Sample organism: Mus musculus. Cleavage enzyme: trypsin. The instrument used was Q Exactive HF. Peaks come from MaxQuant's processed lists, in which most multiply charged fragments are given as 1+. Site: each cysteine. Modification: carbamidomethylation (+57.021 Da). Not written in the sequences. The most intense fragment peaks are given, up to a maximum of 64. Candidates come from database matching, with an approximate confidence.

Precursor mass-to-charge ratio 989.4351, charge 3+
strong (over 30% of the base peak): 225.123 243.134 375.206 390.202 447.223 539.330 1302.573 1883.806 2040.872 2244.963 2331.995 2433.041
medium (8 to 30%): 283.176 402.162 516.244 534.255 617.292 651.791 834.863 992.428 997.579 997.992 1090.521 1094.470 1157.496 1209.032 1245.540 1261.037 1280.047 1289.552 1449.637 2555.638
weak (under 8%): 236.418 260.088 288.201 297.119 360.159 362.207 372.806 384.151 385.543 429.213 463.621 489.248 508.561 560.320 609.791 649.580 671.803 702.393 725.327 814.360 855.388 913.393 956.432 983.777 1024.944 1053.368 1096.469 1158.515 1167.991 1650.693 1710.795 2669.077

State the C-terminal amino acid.
K, lysine.

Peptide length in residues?
Number of residues: 29.

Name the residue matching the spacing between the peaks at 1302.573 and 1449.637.
gap=147.064; residue=phenylalanine (F); residue mass=147.068

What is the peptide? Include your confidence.
[Acetyl]-SLFGSTSGFGTGGTSMFGSTTTDNHNPMK
Posterior probability: 0.99

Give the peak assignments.
375.206 y3; 489.248 y4; 956.432 y8; 1158.515 y10; 1245.540 y11; 1302.573 y12; 651.791 y12^2+; 1449.637 y13; 725.327 y13^2+; 913.393 y17^2+; 992.428 y19^2+; 2040.872 y20; 1094.470 y21^2+; 2244.963 y22; 2331.995 y23; 2433.041 y24; 243.134 b2; 390.202 b3; 447.223 b4; 534.255 b5; 1650.693 y15-NH3; 1157.496 y23-H2O^2+; 1280.047 y26-H2O^2+; 225.123 b2-H2O; 429.213 b4-H2O; 516.244 b5-H2O; 617.292 b6-H2O; 362.207 a3

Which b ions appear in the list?
b2, b3, b4 and b5.